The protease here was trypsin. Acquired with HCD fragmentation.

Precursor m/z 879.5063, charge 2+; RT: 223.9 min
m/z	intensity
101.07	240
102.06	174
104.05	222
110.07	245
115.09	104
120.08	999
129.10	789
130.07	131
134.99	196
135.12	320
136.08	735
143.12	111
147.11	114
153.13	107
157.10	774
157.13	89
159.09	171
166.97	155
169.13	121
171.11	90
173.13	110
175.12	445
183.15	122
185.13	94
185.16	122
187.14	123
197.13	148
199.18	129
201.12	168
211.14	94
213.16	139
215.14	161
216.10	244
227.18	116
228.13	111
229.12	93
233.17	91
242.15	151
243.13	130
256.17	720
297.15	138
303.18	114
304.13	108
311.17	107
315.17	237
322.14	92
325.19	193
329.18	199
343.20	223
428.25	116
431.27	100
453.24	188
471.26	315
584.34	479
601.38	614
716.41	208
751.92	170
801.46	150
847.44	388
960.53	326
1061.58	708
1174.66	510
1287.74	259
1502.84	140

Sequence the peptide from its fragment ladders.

The neutral mass is 1756.998 Da for the 2+ precursor at m/z 879.5063.

The y series goes from the C-terminus, and its starting value is water plus a proton (19.018):
y1 175.12: +156.10 = R
y2 303.18: +128.06 = Q
y3 431.27: +128.09 = K
y5 601.38: +170.11 = tentatively A + V, or G + L/I, order unknown
y6 716.41: +115.03 = D
y7 847.44: +131.03 = M
y8 960.53: +113.09 = L/I
y9 1061.58: +101.05 = T
y10 1174.66: +113.08 = L/I
y11 1287.74: +113.08 = L/I
y13 1502.84: +215.10 = tentatively N + T, or Q + S, order unknown
The last y ion falls 255.17 short of MH+, which corresponds to tentatively R + V, order unknown

Stepping through the b ions from the N-terminus, beginning from a proton (1.007):
b ion 157.10: +156.09 = tentatively R, or G + V, order unknown
b ion 256.17: +99.07 = V
b ion 343.20: +87.03 = S
b ion 471.26: +128.06 = Q
b ion 584.34: +113.08 = L/I

Result: <gap 156.09>VSQLLTLMD<gap 170.11>KQR, incomplete where a mass is shown. I and L are not distinguished.

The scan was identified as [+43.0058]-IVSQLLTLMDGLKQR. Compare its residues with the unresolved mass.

156.09 Da is [+43.0058]-I, whose residues add up to 156.090.
170.11 Da is GL, whose residues add up to 170.106.
Calculated mass 1756.987 Da; observed 1756.998 Da.

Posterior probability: 0.90
Peak annotations: 101.07 is imm Q; 104.05 is imm M; 129.10 is a1; 143.12 is internal GL-CO; 157.10 is b1; 171.11 is internal GL; 175.12 is y1; 187.14 is internal LT-CO; 197.13 is internal LT-H2O; 199.18 is internal LL-CO; 215.14 is internal LT; 216.10 is internal SQ; 227.18 is internal LL; 242.15 is internal QL; 256.17 is b2; 297.15 is internal VSQ-H2O; 303.18 is y2; 311.17 is internal SQL-H2O; 315.17 is internal VSQ; 325.19 is b3-H2O; 329.18 is internal SQL; 343.20 is b3; 428.25 is internal VSQL; 431.27 is y3; 453.24 is b4-H2O; 471.26 is b4; 584.34 is b5; 601.38 is y5; 716.41 is y6; 751.92 is y13^2+; 801.46 is y14^2+; 847.44 is y7; 960.53 is y8; 1061.58 is y9; 1174.66 is y10; 1287.74 is y11; 1502.84 is y13